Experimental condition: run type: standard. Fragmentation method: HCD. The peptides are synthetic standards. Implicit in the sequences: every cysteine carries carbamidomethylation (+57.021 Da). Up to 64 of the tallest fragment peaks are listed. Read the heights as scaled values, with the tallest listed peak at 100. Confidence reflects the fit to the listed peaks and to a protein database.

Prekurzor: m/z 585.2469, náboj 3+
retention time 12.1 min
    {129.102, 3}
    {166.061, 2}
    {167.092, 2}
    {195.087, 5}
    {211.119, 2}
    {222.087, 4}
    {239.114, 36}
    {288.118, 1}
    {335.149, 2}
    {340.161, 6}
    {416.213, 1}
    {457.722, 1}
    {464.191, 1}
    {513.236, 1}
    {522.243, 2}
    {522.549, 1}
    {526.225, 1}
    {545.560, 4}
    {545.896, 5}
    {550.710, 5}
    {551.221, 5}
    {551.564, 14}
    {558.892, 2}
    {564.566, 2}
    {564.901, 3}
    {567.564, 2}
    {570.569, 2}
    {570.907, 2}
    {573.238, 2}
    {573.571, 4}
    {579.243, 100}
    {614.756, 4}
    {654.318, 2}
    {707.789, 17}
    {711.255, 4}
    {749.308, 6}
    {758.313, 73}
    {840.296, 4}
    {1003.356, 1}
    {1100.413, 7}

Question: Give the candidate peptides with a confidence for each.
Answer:
#1 THTGEKPYECSECR (near certain, 99%)

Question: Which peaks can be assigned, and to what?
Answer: 335.149: y2+; 464.191: y3+; 551.221: y4+; 711.255: y5+; 840.296: y6+; 1003.356: y7+; 1100.413: y8+; 550.710: y8++; 614.756: y9++; 707.789: y11++; 758.313: y12++; 551.564: y13+++; 239.114: b2+; 340.161: b3+; 526.225: b5+; 654.318: b6+; 457.722: b8++; 522.243: b9++; 749.308: y12-H2O++; 513.236: b9-H2O++; 211.119: a2+; 579.243: precursor-H2O+++; 288.118: int. TGE; 416.213: int. TGEK